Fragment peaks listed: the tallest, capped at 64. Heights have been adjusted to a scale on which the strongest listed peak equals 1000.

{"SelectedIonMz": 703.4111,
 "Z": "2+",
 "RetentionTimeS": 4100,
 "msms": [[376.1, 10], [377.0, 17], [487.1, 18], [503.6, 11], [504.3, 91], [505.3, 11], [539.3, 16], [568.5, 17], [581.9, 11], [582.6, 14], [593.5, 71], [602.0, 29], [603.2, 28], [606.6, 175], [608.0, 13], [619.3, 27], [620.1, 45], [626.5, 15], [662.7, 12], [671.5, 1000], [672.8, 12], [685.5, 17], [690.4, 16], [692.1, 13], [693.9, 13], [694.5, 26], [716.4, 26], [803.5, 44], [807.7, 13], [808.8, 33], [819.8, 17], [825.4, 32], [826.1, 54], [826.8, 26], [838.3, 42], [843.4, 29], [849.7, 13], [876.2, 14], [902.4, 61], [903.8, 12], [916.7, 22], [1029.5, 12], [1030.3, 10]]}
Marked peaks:
504.3 → y2 +QK[TMT6plex]
619.3 → y3 +D
716.4 → y4 +P
803.5 → y5 +S
902.4 → b6
694.5 → p-H2O 2+
505.3 → y2 iso1
Hits: {"[TMT6plex]-M[Oxidation]LLSPDQK[TMT6plex]": 0.99}
Modified residues: a TMT 6/10/11-plex tag on the N-terminus, oxidation on M1 and a TMT 6/10/11-plex tag on K8 | Calculated mass: 1404.8052 Da | Mass error: +1.7 ppm | Bonds covered: 4 of 7 | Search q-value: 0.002 | Residues the ladder does not order: M1-L3, Q7-K8

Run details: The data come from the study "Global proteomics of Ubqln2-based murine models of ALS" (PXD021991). Species listed for the study: Homo sapiens and Mus musculus. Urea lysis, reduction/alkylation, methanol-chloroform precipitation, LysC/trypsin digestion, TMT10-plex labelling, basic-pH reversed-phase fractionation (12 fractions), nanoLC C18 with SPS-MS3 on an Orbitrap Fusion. Experimental condition: material: hippocampus; tmt channels: Ubqln2 knockout and wild type littermates mixed; method: TMT10-plex SPS-MS3, Orbitrap Fusion; fraction: 4. Protease for the digest: trypsin. Fragmentation was carried out by CID. Fragment tolerance: 0.5 m/z.